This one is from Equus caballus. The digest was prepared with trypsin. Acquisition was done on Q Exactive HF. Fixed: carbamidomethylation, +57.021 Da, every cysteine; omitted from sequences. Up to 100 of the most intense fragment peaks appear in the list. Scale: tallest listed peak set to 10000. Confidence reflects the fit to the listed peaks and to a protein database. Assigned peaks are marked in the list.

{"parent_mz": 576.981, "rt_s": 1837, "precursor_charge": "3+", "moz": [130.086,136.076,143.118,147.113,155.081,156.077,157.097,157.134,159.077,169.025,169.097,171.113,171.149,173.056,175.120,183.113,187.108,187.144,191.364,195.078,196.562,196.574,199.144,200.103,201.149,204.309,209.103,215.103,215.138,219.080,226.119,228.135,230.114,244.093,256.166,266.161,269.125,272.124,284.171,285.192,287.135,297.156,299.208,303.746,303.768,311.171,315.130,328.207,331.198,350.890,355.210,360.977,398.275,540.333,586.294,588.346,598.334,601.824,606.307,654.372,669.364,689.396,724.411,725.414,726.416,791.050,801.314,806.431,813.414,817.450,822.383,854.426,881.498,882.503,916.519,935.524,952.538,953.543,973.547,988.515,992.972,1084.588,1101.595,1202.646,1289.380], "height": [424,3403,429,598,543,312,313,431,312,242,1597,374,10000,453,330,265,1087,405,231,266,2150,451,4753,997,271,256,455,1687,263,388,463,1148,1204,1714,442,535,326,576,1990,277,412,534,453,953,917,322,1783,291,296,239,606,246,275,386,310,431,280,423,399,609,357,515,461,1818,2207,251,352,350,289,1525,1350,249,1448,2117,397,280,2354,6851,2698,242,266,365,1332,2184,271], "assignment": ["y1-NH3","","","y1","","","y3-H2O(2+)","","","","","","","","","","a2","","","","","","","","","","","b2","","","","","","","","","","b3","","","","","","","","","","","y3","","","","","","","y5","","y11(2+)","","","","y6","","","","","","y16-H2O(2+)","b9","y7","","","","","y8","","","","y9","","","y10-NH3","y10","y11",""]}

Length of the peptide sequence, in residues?
17 residues.

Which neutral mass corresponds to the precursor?
The m/z less the proton mass (1.00728), all multiplied by 3, is 1727.921 Da.

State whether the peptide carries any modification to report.
Yes. The peptide carries the following: deamidation on N2.

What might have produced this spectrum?
VN[Deamidated]GAAITQGVQTTRPSK
Match probability: 98%

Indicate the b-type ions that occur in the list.
b2, b3 and b9.

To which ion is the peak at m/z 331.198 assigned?
The m/z 331.198 peak is y3, meaning the last 3 residues (PSK), charge 1+.